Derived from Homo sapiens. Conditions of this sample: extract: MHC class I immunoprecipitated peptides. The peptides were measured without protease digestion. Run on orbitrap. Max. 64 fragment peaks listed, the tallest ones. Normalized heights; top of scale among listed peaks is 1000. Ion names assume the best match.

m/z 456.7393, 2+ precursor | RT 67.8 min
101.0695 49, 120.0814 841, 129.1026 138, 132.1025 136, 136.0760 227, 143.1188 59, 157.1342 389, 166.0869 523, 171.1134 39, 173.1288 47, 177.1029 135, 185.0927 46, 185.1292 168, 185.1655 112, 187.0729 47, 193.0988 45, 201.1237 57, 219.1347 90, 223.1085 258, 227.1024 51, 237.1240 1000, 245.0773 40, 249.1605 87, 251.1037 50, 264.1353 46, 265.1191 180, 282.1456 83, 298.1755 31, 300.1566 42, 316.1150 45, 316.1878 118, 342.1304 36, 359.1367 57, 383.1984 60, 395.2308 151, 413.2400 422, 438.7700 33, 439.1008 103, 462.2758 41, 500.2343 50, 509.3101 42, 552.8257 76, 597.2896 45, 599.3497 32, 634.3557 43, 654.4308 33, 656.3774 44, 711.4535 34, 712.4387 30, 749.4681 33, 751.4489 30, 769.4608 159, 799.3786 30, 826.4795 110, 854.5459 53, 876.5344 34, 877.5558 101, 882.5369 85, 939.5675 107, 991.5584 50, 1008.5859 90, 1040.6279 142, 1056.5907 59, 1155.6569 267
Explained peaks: 132.1025 is y1 | 157.1342 is a2 | 185.1292 is b2 | 201.1237 is y2-18 | 219.1347 is y2 | 264.1353 is PPS-18 internal | 282.1456 is PPS internal | 298.1755 is y3-18 | 300.1566 is LAD internal | 316.1150 is ADE internal | 316.1878 is y3 | 342.1304 is DEP internal | 395.2308 is y4-18 | 413.2400 is y4 | 500.2343 is b5 | 597.2896 is b6
Likeliest peptide: ALADEPPSL
Confidence: confident
Mods: none
Calculated monoisotopic mass: 911.4600 Da
Error: +4.4 ppm
Explained intensity: 24%
Protein match: Chondroitin sulfate proteoglycan 4 (CSPG4, Q6UVK1)
Protein positions: 1294-1302
Taxon: Homo sapiens
Measured neutral mass: 911.464 Da
Order taken from the database: A1-L2, A3-E5